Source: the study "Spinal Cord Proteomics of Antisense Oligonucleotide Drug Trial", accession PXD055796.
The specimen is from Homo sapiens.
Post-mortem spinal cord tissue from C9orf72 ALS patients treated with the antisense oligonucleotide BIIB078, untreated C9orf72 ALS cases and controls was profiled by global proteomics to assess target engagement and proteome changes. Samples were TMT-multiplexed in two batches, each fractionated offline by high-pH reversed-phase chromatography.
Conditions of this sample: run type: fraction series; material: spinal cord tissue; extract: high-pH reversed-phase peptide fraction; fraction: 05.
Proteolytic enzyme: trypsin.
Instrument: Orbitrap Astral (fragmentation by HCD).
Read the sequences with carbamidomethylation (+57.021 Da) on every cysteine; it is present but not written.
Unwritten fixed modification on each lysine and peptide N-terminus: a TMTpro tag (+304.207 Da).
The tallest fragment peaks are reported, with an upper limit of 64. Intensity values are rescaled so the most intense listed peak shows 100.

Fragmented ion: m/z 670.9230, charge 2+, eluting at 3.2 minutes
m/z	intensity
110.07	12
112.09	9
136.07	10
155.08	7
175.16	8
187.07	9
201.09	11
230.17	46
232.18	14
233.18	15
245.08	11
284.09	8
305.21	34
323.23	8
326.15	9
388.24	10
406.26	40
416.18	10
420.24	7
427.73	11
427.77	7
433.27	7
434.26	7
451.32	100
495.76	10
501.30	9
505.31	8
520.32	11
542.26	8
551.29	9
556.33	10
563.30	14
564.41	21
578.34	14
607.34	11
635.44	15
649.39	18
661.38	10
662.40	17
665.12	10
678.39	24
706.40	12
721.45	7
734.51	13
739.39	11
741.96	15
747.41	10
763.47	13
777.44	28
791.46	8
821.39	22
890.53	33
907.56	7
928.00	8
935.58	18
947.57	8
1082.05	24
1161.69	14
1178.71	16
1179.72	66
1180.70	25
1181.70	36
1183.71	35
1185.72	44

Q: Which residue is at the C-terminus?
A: Lysine (K)

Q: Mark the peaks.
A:
ion	m/z
cleaved tag	305.21
y1	451.32
b3	607.34
y3	635.44
b4	706.40
y4	734.51
b5	777.44
b6	890.53

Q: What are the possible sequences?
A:
#1 NSTVAIK	highly likely, 85%
#2 something unlisted	less likely, 15%